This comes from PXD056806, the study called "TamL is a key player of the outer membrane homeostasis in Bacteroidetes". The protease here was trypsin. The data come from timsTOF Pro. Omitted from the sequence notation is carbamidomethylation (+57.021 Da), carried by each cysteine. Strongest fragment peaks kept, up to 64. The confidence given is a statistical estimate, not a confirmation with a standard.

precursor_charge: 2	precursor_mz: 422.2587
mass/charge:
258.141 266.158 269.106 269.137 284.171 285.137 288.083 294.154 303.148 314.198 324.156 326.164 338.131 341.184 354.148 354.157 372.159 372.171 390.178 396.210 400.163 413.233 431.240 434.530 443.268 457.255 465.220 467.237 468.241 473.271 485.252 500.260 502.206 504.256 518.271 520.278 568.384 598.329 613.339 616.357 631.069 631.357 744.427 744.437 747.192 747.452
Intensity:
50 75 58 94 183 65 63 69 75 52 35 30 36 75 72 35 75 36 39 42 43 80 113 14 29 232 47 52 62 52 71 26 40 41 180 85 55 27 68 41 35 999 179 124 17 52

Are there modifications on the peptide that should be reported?
Nope.

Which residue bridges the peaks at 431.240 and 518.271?
The step is 87.031; serine (S) has residue mass 87.032 and matches it.

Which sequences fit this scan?
VIISFHK (prob. 0.99)

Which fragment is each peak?
- 631.36: y5
- 284.17: y2
- 518.27: y4
- 744.44: y6
- 431.24: y3
- 266.16: y2-H2O
- 485.25: int. ISFH
- 613.34: y5-H2O
- 285.14: int. FH
- 500.26: y4-H2O

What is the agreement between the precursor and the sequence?
The calculated value is m/z 422.2580, and the resulting error is +1.7 ppm.

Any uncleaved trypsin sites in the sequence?
None present.